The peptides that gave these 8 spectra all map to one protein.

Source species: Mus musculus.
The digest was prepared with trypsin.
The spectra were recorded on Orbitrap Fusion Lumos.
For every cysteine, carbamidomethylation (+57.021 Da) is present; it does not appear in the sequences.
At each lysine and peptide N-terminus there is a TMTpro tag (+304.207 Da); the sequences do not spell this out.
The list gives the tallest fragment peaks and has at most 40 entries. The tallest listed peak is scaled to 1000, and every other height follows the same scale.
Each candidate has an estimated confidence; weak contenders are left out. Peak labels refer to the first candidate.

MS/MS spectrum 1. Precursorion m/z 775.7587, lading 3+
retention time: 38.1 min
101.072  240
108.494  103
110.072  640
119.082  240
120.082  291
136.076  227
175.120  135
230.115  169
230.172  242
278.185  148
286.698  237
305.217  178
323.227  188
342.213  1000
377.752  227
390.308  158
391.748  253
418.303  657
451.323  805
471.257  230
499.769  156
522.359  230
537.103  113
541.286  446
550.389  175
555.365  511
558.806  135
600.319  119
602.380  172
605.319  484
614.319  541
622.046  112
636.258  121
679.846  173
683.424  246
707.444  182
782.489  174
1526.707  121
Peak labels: 451.323 -> y1 +K | 522.359 -> y2 +A | 707.444 -> y4 +NA | 418.303 -> b1 +L | 602.380 -> b3 +PS | 471.257 -> b6^2 +HSD | 499.769 -> b7^2 +G | 614.319 -> b9^2 +TQ | 679.846 -> b10^2 +M | 541.286 -> b8-H2O^2 | 605.319 -> b9-H2O^2 | 390.308 -> a1 | 230.115 -> TQ internal | 101.072 -> immonium Q | 110.072 -> immonium H | 120.082 -> immonium F | 305.217 -> cleaved tag
Candidate: LPSHSDGTQMIFNAAK, 99%

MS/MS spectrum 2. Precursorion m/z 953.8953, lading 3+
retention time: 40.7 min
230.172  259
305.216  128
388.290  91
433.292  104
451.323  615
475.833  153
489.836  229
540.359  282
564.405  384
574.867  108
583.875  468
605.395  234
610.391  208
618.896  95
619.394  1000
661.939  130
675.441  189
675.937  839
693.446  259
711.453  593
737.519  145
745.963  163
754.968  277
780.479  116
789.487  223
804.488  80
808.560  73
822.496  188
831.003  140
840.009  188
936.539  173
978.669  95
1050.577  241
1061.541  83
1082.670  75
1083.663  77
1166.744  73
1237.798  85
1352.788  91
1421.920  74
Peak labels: 451.323 -> y1 +K | 564.405 -> y2 +L | 693.446 -> y3 +E | 822.496 -> y4 +E | 936.539 -> y5 +N | 1050.577 -> y6 +N | 737.519 -> b1 +K | 808.560 -> b2 +A | 433.292 -> b3^2 +G | 978.669 -> b4 +I | 489.836 -> b4^2 | 540.359 -> b5^2 +T | 1166.744 -> b6 +S | 583.875 -> b6^2 | 1237.798 -> b7 +A | 619.394 -> b7^2 | 675.937 -> b8^2 +L | 1421.920 -> b9 +A | 711.453 -> b9^2 | 754.968 -> b10^2 +S | 675.441 -> y3-H2O | 804.488 -> y4-H2O | 574.867 -> b6-H2O^2 | 610.391 -> b7-H2O^2 | 745.963 -> b10-H2O^2 | 789.487 -> b11-H2O^2 | 840.009 -> b12-H2O^2 | 305.216 -> cleaved tag
Candidate: KAGITSALASSTLNNEELK, 99%

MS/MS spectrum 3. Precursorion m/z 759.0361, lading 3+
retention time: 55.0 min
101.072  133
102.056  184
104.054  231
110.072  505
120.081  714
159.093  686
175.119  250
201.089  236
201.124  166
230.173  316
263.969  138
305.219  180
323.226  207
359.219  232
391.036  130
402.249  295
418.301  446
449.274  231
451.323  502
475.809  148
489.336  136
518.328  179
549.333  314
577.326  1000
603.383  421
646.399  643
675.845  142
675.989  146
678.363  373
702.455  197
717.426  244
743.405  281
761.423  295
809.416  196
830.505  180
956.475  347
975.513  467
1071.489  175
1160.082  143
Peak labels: 175.119 -> y1 +R | 402.249 -> y3 +IN | 678.363 -> y5 +FE | 809.416 -> y6 +M | 956.475 -> y7 +F | 1071.489 -> y8 +D | 449.274 -> b2 +GS | 577.326 -> b3 +Q | 761.423 -> b5 +PS | 743.405 -> b5-H2O | 549.333 -> a3 | 101.072 -> immonium Q | 102.056 -> immonium E | 104.054 -> immonium M | 120.081 -> immonium F | 159.093 -> immonium W | 305.219 -> cleaved tag
Candidate: GSQPSWEQDFMFEINR, 99%

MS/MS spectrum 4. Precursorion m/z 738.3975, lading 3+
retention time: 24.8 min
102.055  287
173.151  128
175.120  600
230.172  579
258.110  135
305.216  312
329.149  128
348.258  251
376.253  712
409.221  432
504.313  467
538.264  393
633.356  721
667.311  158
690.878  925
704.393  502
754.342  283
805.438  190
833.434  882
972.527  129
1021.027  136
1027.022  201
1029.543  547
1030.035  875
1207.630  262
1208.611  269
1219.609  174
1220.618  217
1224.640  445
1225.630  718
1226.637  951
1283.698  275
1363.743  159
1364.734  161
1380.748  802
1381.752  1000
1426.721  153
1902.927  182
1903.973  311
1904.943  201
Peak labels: 175.120 -> y1 +R | 409.221 -> y3 +SF | 538.264 -> y4 +E | 667.311 -> y5 +E | 754.342 -> y6 +S | 1283.698 -> y8 +PK | 1380.748 -> y9 +P | 690.878 -> y9^2 | 376.253 -> b1 +A | 504.313 -> b2 +Q | 633.356 -> b3 +E | 704.393 -> b4 +A | 833.434 -> b5 +E | 348.258 -> a1 | 805.438 -> a5 | 258.110 -> QE internal | 329.149 -> QEA internal | 102.055 -> immonium E | 305.216 -> cleaved tag | 1381.752 -> y9 M+1
Candidate: AQEAEPPKSEESFR, 99%

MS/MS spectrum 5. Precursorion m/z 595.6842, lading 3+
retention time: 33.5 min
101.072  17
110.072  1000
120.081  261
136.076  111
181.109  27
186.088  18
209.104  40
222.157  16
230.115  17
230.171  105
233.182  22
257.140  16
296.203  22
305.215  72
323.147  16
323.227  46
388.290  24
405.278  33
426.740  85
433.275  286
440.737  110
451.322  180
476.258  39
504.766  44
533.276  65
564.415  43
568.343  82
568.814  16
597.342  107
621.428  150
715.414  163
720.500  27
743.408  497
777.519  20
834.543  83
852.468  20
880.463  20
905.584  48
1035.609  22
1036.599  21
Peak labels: 451.322 -> y1 +K | 564.415 -> y2 +L | 621.428 -> y3 +G | 720.500 -> y4 +V | 777.519 -> y5 +G | 834.543 -> y6 +G | 905.584 -> y7 +A | 433.275 -> b1 +Q | 743.408 -> b3 +YF | 880.463 -> b4 +H | 440.737 -> b4^2 | 476.258 -> b5^2 +A | 504.766 -> b6^2 +G | 533.276 -> b7^2 +G | 405.278 -> a1 | 568.343 -> a2 | 715.414 -> a3 | 852.468 -> a4 | 181.109 -> HA-CO internal | 186.088 -> AGG internal | 209.104 -> HA internal | 323.147 -> HAGG internal | 101.072 -> immonium Q | 110.072 -> immonium H | 120.081 -> immonium F | 136.076 -> immonium Y | 305.215 -> cleaved tag
Candidate: QYFHAGGVGLK, 99%

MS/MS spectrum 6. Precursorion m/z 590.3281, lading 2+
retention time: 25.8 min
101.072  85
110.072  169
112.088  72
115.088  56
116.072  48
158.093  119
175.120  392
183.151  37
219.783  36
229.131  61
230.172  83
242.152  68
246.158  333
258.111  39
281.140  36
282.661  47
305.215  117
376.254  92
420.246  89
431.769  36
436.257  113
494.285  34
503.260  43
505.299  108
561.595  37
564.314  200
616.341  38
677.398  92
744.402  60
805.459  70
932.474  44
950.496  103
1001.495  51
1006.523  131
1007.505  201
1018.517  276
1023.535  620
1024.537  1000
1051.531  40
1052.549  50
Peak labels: 175.120 -> y1 +R | 246.158 -> y2 +A | 503.260 -> y4 +QE | 616.341 -> y5 +L | 744.402 -> y6 +Q | 436.257 -> b1 +M | 564.314 -> b2 +Q | 677.398 -> b3 +L | 805.459 -> b4 +Q | 158.093 -> y1-NH3 | 229.131 -> y2-NH3 | 101.072 -> immonium Q | 112.088 -> immonium R-NH3 | 305.215 -> cleaved tag
Candidate: MQLQEAR, 99%

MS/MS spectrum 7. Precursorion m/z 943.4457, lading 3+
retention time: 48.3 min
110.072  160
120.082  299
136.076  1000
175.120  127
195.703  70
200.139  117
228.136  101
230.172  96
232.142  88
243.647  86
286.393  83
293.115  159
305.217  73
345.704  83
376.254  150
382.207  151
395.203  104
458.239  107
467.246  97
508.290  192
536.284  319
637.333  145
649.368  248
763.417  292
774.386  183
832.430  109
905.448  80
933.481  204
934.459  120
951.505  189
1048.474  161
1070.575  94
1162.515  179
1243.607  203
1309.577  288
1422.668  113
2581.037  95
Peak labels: 175.120 -> y1 +R | 232.142 -> y2 +G | 395.203 -> y3 +Y | 508.290 -> y4 +L | 637.333 -> y5 +E | 774.386 -> y6 +H | 1048.474 -> y8 +NC | 1162.515 -> y9 +N | 1309.577 -> y10 +F | 1422.668 -> y11 +I | 376.254 -> b1 +A | 536.284 -> b2 +C | 649.368 -> b3 +L | 763.417 -> b4 +N | 951.505 -> b6 +ST | 1243.607 -> b8 +YE | 832.430 -> b5-H2O | 933.481 -> b6-H2O | 934.459 -> b6-NH3 | 200.139 -> LN-CO internal | 228.136 -> LN internal | 293.115 -> YE internal | 110.072 -> immonium H | 120.082 -> immonium F | 136.076 -> immonium Y | 305.217 -> cleaved tag
Candidate: ACLNSTYEYIFNNCHELYGR, 99%

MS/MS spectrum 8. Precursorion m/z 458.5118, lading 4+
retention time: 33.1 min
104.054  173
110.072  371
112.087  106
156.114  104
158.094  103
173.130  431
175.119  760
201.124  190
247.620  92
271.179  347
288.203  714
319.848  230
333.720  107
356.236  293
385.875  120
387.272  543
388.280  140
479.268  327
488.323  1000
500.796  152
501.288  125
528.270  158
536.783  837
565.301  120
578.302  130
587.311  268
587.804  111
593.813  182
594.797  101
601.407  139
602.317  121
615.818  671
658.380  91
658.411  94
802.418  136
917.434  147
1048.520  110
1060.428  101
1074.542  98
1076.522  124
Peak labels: 175.119 -> y1 +R | 288.203 -> y2 +L | 387.272 -> y3 +V | 488.323 -> y4 +T | 601.407 -> y5 +L | 356.236 -> b3^2 +RIH | 479.268 -> b5^2 +MD | 319.848 -> b5^3 | 536.783 -> b6^2 +D | 587.311 -> b7^2 +T | 615.818 -> b8^2 +G | 158.094 -> y1-NH3 | 271.179 -> y2-NH3 | 528.270 -> b6-NH3^2 | 578.302 -> b7-H2O^2 | 173.130 -> TV-CO internal | 201.124 -> TV internal | 104.054 -> immonium M | 110.072 -> immonium H | 112.087 -> immonium R-NH3
Candidate: RIHMDDTGLTVLR, 99%

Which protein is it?
Protein unc-13 homolog A (Unc13a, Q4KUS2).